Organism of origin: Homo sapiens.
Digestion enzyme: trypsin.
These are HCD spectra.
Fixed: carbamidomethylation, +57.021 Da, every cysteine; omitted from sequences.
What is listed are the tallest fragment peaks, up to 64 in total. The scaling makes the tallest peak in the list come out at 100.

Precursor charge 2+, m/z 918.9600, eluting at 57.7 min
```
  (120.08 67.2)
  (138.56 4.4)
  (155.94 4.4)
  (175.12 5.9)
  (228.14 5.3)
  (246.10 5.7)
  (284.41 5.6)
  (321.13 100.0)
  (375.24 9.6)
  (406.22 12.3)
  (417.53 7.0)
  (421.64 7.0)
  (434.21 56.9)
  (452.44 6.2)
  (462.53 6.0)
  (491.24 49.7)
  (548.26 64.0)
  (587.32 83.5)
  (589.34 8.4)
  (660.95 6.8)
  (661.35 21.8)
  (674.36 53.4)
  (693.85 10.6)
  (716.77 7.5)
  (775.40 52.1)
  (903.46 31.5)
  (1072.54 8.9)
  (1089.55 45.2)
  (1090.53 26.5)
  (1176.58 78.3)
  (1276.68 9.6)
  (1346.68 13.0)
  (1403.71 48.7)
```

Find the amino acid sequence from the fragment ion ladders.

A neutral mass of 1835.905 Da follows from the precursor at m/z 918.9600 with charge 2+.

Starting from water plus a proton (19.018), the y series reads from the C-terminus:
y1 175.12: +156.10 = R
y3 375.24: +200.12 = a gap that could be L/I + S, or T + V
y5 587.32: +212.08 = a gap that could be D + P
y6 674.36: +87.04 = S
y7 775.40: +101.04 = T
y8 903.46: +128.06 = Q
y9 1089.55: +186.09 = W
y10 1176.58: +87.03 = S
y12 1346.68: +170.10 = a gap that could be A + V, or G + L/I
y13 1403.71: +57.03 = G
Intact peptide (MH+) less the final y ion: 433.20 = a gap, left open

Stepping through the b ions from the N-terminus, beginning from a proton (1.007):
b(n) 321.13: +320.12 = a gap, left open
b(n) 434.21: +113.08 = L/I
b(n) 491.24: +57.03 = G
b(n) 548.26: +57.02 = G
b(n) 661.35: +113.09 = L/I

The steps fix <320.12>LGGLSWQTS<212.08><200.12>R, where a mass stands for residues that they leave open. L stands for leucine or isoleucine, which have the same mass.

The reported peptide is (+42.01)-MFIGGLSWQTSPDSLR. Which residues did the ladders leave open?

320.12 = (+42.01)-MF (calculated 320.119)
212.08 = PD (calculated 212.080)
200.12 = SL (calculated 200.116)
Peptide mass: 1835.888 Da (calculated).

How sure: 99%
Peak labels: [(120.08, "Imm-F"), (175.12, "y1"), (228.14, "int IGG"), (321.13, "b2"), (375.24, "y3"), (406.22, "a3"), (434.21, "b3"), (491.24, "b4"), (548.26, "b5"), (587.32, "y5"), (661.35, "b6"), (674.36, "y6"), (693.85, "y13-NH3(2+)"), (775.40, "y7"), (903.46, "y8"), (1089.55, "y9"), (1176.58, "y10"), (1346.68, "y12"), (1403.71, "y13")]